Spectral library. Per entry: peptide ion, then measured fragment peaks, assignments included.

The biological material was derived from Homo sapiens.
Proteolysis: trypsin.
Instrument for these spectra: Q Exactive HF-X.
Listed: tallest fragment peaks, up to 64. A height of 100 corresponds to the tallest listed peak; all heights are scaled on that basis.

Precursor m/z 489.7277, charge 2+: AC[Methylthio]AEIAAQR
100.022 : 11 | 101.071 : 9 "Imm-Q" |
110.071 : 15 | 115.086 : 5 |
117.048 : 5 | 120.081 : 100 |
122.010 : 6 | 129.102 : 12 |
145.043 : 15 | 147.112 : 14 |
157.133 : 78 | 158.092 : 11 "y(1)-NH3" |
165.102 : 23 | 175.118 : 59 "y(1)" |
176.072 : 6 | 179.491 : 5 |
185.128 : 21 | 193.046 : 23 "a(2)" |
200.102 : 6 | 201.086 : 14 |
212.102 : 12 | 221.040 : 18 "b(2)" |
227.426 : 48 | 229.118 : 12 |
233.165 : 7 | 276.133 : 15 |
286.150 : 9 "y(2)-NH3" | 292.073 : 6 |
303.176 : 7 "y(2)" | 360.198 : 8 |
374.216 : 9 "y(3)" | 445.250 : 28 "y(4)" |
502.223 : 8 | 519.251 : 44 |
558.333 : 35 "y(5)" | 629.305 : 7 |
630.284 : 24 | 647.310 : 39 |
687.376 : 16 "y(6)" | 758.411 : 23 "y(7)" |
794.376 : 60
Posterior probability: 99%

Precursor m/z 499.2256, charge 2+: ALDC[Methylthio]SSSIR
102.695 : 4 | 103.777 : 4 |
110.071 : 6 | 147.410 : 3 |
156.076 : 8 | 156.253 : 4 |
157.134 : 100 "a(2)" | 175.119 : 25 "y(1)" |
185.128 : 21 "b(2)" | 201.122 : 6 "internal SI" |
226.799 : 35 | 229.118 : 7 "internal LD" |
273.123 : 4 | 300.156 : 9 "b(3)" |
302.782 : 5 | 375.235 : 6 "y(3)" |
462.265 : 9 "y(4)" | 549.300 : 23 "y(5)" |
557.272 : 5 | 680.285 : 4 "y(6)-H2O" |
698.294 : 34 "y(6)" | 795.315 : 6 "y(7)-H2O" |
796.302 : 4 "y(7)-NH3" | 813.323 : 69 "y(7)"
Posterior probability: 99%